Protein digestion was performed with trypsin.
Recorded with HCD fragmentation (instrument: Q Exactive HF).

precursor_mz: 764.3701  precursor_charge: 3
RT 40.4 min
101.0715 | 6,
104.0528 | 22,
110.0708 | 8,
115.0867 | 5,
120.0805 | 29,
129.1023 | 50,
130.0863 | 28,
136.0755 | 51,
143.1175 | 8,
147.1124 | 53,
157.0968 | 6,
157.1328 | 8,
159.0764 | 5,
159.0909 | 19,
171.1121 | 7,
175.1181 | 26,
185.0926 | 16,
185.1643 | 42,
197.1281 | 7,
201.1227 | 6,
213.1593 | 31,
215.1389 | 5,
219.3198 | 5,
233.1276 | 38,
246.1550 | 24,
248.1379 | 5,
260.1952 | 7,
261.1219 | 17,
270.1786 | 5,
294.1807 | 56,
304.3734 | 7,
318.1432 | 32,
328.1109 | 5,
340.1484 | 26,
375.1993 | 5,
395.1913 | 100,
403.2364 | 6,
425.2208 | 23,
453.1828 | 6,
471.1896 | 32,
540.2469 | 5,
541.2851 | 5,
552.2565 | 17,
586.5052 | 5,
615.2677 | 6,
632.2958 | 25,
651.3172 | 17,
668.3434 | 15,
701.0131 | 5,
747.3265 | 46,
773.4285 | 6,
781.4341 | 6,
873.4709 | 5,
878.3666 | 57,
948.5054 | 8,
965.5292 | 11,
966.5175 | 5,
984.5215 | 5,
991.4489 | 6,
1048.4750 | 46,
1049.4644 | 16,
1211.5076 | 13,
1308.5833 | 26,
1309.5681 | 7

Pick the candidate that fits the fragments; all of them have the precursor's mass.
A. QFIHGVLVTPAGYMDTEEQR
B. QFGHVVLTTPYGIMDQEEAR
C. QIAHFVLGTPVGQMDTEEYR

B, namely QFGHVVLTTPYGIMDQEEAR.

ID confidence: high, 90%
Assignments: [(101.0715, "a1"), (104.0528, "immonium M"), (110.0708, "immonium H"), (120.0805, "immonium F"), (136.0755, "immonium Y"), (175.1181, "y1"), (246.1550, "y2"), (248.1379, "a2"), (318.1432, "internal PYG"), (375.1993, "y3"), (453.1828, "b4-NH3"), (552.2565, "b5-NH3"), (615.2677, "y5-NH3"), (632.2958, "y5"), (651.3172, "b6-NH3"), (668.3434, "b6"), (747.3265, "y6"), (781.4341, "b7"), (878.3666, "y7"), (965.5292, "b9-H2O"), (991.4489, "y8"), (1048.4750, "y9"), (1308.5833, "y11")]